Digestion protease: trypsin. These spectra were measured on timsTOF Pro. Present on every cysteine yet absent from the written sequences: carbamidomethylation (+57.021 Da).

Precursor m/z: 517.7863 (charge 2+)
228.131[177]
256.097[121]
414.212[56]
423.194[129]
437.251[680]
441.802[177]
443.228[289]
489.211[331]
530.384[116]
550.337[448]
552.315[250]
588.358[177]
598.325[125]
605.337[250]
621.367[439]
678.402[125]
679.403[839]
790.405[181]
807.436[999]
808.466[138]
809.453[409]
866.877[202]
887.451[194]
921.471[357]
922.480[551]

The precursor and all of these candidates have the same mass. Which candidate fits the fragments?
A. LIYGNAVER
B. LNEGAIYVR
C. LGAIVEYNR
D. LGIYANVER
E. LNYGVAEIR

The answer is B. How many b and y ions match? 1 for A, 8 for B, 1 for C, 1 for D and 3 for E.

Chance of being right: 0.99
Identified fragments:
mz,ion
437.251,y3+
550.337,y4+
621.367,y5+
678.402,y6+
807.436,y7+
921.471,y8+
228.131,b2+
598.325,b6+
790.405,y7-NH3+